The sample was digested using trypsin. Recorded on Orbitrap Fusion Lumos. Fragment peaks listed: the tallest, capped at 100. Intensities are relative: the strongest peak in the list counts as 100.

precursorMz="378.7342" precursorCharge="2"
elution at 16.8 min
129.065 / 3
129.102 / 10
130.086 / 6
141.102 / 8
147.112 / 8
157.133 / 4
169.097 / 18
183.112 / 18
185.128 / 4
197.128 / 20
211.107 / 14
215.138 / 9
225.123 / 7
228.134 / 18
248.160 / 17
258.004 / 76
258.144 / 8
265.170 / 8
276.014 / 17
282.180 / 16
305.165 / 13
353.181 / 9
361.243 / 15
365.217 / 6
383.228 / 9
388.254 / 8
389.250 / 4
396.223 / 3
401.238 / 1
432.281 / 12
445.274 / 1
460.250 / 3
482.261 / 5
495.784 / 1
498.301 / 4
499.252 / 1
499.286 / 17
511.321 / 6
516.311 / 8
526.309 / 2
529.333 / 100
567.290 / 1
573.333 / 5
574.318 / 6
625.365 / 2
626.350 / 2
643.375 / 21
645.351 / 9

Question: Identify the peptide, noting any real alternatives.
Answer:
* INPALTK | 0.99

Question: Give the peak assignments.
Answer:
529.333 y5
643.375 y6
197.128 int. LT-H2O
169.097 int. PA
228.134 b2
248.160 y2
282.180 int. PAL
361.243 y3
211.107 b2-NH3
432.281 y4
129.102 y1-H2O
215.138 int. LT
383.228 int. PALT
141.102 int. PA-CO
265.170 y5++
147.112 y1
511.321 y5-H2O
130.086 y1-NH3
157.133 int. AL-CO
185.128 int. AL
396.223 b4
626.350 y6-NH3
625.365 y6-H2O